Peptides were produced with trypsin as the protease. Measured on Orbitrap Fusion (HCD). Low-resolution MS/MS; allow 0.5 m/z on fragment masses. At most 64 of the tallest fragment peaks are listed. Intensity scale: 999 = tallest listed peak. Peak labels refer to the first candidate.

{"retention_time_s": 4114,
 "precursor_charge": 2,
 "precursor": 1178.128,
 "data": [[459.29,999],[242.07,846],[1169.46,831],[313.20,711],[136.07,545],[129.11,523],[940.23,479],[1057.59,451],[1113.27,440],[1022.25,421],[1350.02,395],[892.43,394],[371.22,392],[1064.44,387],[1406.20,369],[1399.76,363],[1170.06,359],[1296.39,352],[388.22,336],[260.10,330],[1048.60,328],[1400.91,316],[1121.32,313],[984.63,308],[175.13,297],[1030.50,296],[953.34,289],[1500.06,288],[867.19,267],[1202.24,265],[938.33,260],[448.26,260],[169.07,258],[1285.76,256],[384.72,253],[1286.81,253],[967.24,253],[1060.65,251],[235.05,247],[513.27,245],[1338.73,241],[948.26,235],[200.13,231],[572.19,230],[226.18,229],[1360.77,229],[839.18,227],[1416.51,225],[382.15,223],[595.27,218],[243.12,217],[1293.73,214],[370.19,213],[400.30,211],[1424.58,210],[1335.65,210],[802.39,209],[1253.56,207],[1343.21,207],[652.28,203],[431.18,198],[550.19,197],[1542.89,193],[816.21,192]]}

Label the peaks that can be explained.
260.10 -> y2 | 388.22 -> y3 | 459.29 -> y4 | 802.39 -> y7 | 1285.76 -> y11 | 1399.76 -> y12 | 867.19 -> y15^2 | 1022.25 -> y17^2 | 1057.59 -> y18^2 | 242.07 -> b2 | 313.20 -> b3 | 892.43 -> b15^2 | 984.63 -> b17^2 | 129.11 -> y1-H2O | 370.19 -> y3-H2O | 371.22 -> y3-NH3 | 938.33 -> b8-H2O | 448.26 -> a4 | 595.27 -> a5 | 652.28 -> a6 | 1048.60 -> b18^2 or y18-H2O^2 | 1169.46 -> precursor-H2O^2 | 1170.06 -> precursor-NH3^2 | 136.07 -> imm Y | 1286.81 -> y11 iso1 | 1400.91 -> y12 iso1

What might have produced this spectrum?
  LQAYFGYLNQARQETIAQLK (confidence 99%)

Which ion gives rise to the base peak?
m/z 459.29 represents y4, namely the last 4 residues (AQLK), charge 1+.